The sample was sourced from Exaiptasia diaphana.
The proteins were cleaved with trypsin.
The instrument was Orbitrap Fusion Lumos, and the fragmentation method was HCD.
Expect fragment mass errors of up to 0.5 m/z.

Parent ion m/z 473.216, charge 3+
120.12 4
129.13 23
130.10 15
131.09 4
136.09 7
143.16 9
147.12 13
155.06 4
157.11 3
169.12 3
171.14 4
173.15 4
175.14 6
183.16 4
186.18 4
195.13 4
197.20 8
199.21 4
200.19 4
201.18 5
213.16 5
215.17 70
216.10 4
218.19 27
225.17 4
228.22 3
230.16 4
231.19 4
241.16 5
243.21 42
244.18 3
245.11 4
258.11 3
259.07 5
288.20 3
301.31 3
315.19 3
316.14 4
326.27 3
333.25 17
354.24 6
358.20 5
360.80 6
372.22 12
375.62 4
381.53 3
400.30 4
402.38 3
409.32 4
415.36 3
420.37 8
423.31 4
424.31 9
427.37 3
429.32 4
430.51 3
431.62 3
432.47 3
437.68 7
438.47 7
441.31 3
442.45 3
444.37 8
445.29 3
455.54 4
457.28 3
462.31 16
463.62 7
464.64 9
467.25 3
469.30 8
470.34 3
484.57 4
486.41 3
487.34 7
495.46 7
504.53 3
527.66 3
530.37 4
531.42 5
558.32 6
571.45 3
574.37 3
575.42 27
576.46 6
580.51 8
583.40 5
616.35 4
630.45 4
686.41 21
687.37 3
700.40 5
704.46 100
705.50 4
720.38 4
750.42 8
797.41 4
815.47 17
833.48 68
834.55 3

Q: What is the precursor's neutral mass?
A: 1416.626 Da, found by subtracting 1.00728 from the m/z and multiplying the difference by 3.

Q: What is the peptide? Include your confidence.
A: EEGLDGPHYSTGR
Probability: 98%

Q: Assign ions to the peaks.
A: 215.17 = b4++ or y2-NH3; 333.25 = y3; 580.51 = y11++; 136.09 = Imm-Y; 175.14 = y1; 259.07 = b2; 720.38 = y6